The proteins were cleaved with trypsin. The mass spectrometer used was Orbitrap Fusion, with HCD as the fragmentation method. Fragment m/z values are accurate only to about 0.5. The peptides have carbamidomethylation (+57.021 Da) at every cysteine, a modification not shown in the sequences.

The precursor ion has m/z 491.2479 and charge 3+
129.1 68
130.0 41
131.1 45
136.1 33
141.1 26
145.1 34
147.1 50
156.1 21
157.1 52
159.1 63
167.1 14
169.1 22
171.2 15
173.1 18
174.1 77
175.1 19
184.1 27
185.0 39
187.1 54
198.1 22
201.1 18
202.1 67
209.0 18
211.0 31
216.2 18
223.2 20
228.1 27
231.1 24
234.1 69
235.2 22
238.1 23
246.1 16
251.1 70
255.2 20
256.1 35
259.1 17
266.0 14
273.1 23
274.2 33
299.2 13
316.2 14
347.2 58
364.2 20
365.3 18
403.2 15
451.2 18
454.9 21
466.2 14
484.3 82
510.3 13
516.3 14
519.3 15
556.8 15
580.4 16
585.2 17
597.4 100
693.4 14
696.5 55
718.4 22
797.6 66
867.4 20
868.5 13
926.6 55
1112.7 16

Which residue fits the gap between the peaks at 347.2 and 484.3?
The gap comes to 137.1. The residue that fits is histidine (H), residue mass 137.1.

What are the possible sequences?
NSASGEETVLHLSK
ID confidence: almost certain, 99%

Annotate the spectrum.
129.1  y1-H2O
147.1  y1
174.1  a2
184.1  b2-H2O
202.1  b2
216.2  y2-H2O
234.1  y2
255.2  b3-H2O
256.1  b3-NH3
273.1  b3
299.2  y5++
347.2  y3
454.9  y8-H2O++
484.3  y4
519.3  y9-H2O++
556.8  y10++
580.4  y5-NH3
597.4  y5
696.5  y6
797.6  y7
926.6  y8
1112.7  y10

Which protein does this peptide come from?
eRF1/Pelota-like N-terminal domain-containing protein (AB1Y20_017421, A0AB34JM44), residues 337 to 350; the same sequence is also encoded elsewhere (other genes: 1).

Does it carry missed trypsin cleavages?
Count: 0.